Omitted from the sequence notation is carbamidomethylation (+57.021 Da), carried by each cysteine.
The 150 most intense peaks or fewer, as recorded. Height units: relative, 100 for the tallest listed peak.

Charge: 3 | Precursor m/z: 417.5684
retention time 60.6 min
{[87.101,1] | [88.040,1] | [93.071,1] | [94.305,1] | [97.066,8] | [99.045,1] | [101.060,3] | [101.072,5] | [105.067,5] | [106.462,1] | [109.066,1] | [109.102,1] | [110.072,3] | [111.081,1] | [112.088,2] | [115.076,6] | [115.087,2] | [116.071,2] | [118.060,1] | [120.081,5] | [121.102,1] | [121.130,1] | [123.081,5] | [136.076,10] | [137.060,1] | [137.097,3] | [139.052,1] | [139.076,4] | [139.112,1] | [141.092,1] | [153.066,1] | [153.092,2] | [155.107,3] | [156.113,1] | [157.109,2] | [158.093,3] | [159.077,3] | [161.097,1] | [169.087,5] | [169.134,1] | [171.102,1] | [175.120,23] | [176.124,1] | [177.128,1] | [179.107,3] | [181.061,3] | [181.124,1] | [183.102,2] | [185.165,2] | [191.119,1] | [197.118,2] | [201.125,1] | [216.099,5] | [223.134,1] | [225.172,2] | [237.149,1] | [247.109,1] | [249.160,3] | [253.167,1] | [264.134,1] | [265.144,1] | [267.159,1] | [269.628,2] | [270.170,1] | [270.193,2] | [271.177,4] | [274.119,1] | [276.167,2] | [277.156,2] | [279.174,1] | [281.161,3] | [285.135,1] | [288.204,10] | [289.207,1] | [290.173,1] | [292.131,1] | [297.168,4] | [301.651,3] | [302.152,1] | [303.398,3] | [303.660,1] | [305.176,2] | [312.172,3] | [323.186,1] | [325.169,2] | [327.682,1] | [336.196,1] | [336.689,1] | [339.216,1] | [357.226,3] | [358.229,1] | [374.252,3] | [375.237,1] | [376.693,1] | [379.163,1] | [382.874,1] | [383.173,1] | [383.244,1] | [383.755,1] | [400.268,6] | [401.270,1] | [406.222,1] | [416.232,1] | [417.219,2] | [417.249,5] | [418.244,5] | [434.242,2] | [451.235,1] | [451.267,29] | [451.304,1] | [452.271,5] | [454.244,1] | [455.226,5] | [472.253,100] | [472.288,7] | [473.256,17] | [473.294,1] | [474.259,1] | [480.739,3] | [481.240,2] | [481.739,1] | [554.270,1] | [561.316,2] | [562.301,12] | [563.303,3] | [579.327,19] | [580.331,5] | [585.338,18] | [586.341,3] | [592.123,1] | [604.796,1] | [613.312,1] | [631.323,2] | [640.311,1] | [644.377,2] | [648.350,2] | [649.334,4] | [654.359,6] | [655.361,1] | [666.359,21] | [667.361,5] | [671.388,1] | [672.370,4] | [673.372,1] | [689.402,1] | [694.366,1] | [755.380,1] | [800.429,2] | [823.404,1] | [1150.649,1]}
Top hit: RLSDISQYLR
P(correct): 99%
Formula: C54H91N17O17; Bonds covered: 8 of 9; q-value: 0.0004; Observed mass: 1249.683 Da
Explained peaks: 88.040 imm. D; 101.072 imm. Q; 112.088 imm. R-17; 136.076 imm. Y; 157.109 y1-18; 158.093 y1-17; 175.120 y1; 176.124 y1 isotope; 201.125 internal LS; 216.099 internal SQ; 249.160 internal YL-28; 253.167 b2-17; 264.134 internal QY-28; 270.193 b2; 271.177 y2-17; 277.156 internal YL; 288.204 y2; 289.207 y2 isotope; 292.131 internal QY; 325.169 y5-17^2+; 327.682 b6-18^2+; 336.689 b6^2+; 339.216 b3-18; 357.226 b3; 358.229 b3 isotope; 379.163 internal SQY; 434.242 y3-17; 451.267 y3; 452.271 y3 isotope; 454.244 b4-18; 455.226 b4-17; 472.253 b4; 473.256 b4 isotope; 474.259 b4 2nd isotope; 561.316 y4-18; 562.301 y4-17; 563.303 y4-17 isotope; 579.327 y4; 580.331 y4 isotope; 585.338 b5; 586.341 b5 isotope; 644.377 a6; 648.350 y5-18; 649.334 y5-17; 654.359 b6-18; 655.361 b6-18 isotope; 666.359 y5; 667.361 y5 isotope; 672.370 b6; 673.372 b6 isotope; 800.429 b7

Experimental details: The biological material was derived from Methanococcus maripaludis. The sample: strain: JJ (DSM 2067); genome: CP026606; material: cells; medium: McSe medium. Enzymatic digestion was performed using trypsin. Acquisition: HCD on Q Exactive.